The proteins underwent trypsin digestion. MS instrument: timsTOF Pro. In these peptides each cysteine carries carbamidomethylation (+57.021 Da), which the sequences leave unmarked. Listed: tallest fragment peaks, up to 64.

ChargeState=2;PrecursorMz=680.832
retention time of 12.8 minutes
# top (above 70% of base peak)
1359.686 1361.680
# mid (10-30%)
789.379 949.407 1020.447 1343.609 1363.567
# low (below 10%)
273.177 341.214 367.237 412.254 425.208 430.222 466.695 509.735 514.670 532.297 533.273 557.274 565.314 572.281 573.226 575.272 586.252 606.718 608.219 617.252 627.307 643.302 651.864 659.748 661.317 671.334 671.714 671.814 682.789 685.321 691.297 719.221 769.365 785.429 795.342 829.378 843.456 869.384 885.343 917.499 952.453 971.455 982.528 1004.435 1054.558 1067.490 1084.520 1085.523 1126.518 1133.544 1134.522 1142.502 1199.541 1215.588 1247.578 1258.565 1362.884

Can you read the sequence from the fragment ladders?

Neutral precursor mass: 1359.649 Da, from m/z 680.832 at charge 2+.

y ladder as read from the C-terminus, with water plus a proton (19.018) as the base:
y? 661.317: +642.299 = a gap, not read here
y? 789.379: +128.062 = Q
y? 949.407: +160.028 = C(+57.02)
y? 1020.447: +71.040 = A
y? 1133.544: +113.097 = L/I
y? 1247.578: +114.034 = N
Beyond the last y ion, up to the whole peptide (MH+): 113.08 = L/I

b ladder, read from the N-terminal end, beginning with a proton (1.007):
b? 341.214: +340.207 = a gap, not read here
b? 412.254: +71.040 = A
b? 572.281: +160.027 = C(+57.02)
b? 829.378: +257.097 = perhaps A + W, or C(+57.02) + P, or E + Q (order unknown)
(MH+ - H2O) less the final b ion: 513.27 = a gap, not read here

The complement of y 661.317 lies 129.03 from b 829.378: E

Sequence with mass gaps: LNLACQE(513.27 Da). Each L may be isoleucine.

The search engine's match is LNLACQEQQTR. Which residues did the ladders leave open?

513.27 Da is QQTR, whose residues add up to 513.266.
Its calculated mass is 1359.656 Da, and the precursor gives 1359.649.

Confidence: near certain
Labelled peaks: 341.214: b3 | 412.254: b4 | 466.695: y7-NH3++ | 572.281: b5 | 643.302: y5-H2O | 661.317: y5 | 671.814: prec-H2O++ | 789.379: y6 | 829.378: b7 | 949.407: y7 | 1020.447: y8 | 1067.490: b9-H2O | 1085.523: b9 | 1133.544: y9 | 1247.578: y10